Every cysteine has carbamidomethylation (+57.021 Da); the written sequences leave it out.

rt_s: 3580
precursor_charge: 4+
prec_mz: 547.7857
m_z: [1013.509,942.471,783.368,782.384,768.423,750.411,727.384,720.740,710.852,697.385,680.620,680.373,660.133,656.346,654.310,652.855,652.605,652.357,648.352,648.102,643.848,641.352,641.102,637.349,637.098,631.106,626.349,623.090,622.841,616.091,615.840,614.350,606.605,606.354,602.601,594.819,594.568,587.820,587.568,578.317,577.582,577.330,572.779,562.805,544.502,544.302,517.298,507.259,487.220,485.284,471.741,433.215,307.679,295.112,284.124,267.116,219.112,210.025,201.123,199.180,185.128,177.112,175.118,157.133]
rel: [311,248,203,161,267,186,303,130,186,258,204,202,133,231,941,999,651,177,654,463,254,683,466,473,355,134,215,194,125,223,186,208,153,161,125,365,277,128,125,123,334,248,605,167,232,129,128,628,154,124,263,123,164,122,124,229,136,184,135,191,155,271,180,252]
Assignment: SPISVAAAAIYMASQASEHKR
Conf.: 98%
PTMs: none
Formula: C94H154N28O30S
Theoretical neutral mass: 2187.1106 Da
Bond coverage: 10 of 20
Protein: Transcription initiation factor IIB (TfIIB, P29052)
Measured neutral mass: 2187.114 Da
Peak assignments: 175.118 y1, 656.346 y5, 727.384 y6, 942.471 y8, 471.741 y8^2, 1013.509 y9, 507.259 y9^2, 572.779 y10^2, 654.310 y11^2, 710.852 y12^2, 626.349 b7, 697.385 b8, 768.423 b9, 750.411 b9-H2O

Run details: Sample species: Drosophila melanogaster. Recorded for this sample: material: ovary; genotype: transgenic Zucchini-TurboID; treatment: bait: Zucchini-TurboID; extract: streptavidin-enriched biotinylated peptides. The proteins underwent trypsin digestion. MS2 spectra: HCD, acquired on Orbitrap Eclipse.